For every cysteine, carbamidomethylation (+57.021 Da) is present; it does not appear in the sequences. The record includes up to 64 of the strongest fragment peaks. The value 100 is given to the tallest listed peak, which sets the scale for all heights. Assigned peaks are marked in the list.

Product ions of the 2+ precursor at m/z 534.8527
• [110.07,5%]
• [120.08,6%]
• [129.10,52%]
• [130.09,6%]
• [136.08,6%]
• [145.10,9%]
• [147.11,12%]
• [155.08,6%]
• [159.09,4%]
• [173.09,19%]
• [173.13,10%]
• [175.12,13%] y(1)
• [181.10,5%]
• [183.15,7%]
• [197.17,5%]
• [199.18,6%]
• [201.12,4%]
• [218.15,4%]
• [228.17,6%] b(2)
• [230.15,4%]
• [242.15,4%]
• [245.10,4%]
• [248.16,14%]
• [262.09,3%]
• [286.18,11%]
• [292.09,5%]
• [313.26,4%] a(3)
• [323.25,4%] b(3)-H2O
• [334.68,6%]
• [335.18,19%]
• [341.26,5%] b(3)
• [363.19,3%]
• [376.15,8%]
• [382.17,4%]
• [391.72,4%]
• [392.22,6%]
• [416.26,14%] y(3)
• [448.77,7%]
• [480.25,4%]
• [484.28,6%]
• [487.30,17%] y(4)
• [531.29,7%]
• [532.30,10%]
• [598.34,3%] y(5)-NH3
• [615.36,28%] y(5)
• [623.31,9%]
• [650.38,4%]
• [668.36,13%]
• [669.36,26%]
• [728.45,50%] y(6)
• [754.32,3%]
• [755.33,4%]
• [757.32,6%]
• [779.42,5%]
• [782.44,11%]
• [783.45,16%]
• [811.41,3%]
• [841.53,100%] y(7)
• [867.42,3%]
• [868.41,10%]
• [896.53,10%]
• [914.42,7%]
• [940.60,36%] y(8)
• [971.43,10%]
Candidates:
  KVILQAQIR: very high
Molecular formula: C48H89N15O12
Cleavages seen: 7 of 8
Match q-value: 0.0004
Observed mass: 1067.691 Da
Order not shown by the fragments: Q7-I8

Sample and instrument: Peptides were generated by digestion with trypsin. MS instrument: Orbitrap Fusion Lumos | fragmentation: HCD.